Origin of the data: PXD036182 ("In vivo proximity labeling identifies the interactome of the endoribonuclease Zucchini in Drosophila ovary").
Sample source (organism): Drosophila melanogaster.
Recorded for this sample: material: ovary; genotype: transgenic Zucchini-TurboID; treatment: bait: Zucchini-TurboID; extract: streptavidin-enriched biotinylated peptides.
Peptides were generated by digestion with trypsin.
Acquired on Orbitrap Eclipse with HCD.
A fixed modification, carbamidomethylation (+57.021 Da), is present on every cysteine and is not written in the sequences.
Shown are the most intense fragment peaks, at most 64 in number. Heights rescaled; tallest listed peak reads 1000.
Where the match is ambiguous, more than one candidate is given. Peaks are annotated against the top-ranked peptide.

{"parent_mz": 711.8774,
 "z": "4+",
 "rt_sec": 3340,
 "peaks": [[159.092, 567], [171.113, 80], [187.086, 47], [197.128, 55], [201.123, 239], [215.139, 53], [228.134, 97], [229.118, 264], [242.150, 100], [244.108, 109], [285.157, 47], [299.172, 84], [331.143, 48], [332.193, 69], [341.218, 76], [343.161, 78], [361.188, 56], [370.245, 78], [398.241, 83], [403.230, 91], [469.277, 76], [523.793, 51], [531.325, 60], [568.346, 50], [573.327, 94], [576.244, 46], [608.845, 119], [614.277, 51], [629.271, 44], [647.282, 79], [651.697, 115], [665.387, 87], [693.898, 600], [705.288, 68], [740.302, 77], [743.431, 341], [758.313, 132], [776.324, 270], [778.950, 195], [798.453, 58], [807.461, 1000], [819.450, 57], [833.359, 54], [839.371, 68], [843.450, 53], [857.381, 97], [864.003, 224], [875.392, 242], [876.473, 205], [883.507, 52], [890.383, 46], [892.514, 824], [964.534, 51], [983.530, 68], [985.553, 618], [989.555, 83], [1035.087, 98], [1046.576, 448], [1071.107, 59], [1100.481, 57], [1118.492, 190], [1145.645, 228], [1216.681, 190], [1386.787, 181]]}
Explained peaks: 159.092 = imm. W | 171.113 = internal AV | 201.123 = a2 | 228.134 = internal GLG | 229.118 = b2 | 242.150 = internal LGA | 244.108 = internal WG | 285.157 = internal GAVG | 299.172 = internal GLGA | 331.143 = internal CAV | 332.193 = y4 | 341.218 = internal LGAV | 403.230 = y5 | 523.793 = y11^2 | 531.325 = y6 | 573.327 = y12^2 | 608.845 = y13^2 | 665.387 = y14^2 | 693.898 = y15^2 | 705.288 = b7 | 743.431 = y16^2 | 758.313 = b8-H2O | 776.324 = b8 | 778.950 = y17^2 | 807.461 = y18^2 | 819.450 = y8 | 857.381 = b9-H2O | 864.003 = y19^2 | 875.392 = b9 | 876.473 = y9 | 892.514 = y20^2 | 985.553 = y21^2 | 989.555 = y10 | 1035.087 = y22^2 | 1046.576 = y11 | 1100.481 = b11-H2O | 1118.492 = b11 | 1145.645 = y12 | 1216.681 = y13 | 1386.787 = y15
What it could be:
#1 VEAGSTCAVWGLGAVGLAVGLGCKKAGAGK | 0.99
Calculated monoisotopic mass: 2843.4786 Da; Precursor error: +0.7 ppm; Cleavages seen: 20 of 29; From protein: Alcohol dehydrogenase class-3 (Fdh, P46415); Observed mass: 2843.480 Da; Stretches of unproven order: V1-E2, A3-C7, C23-K24, G27-K30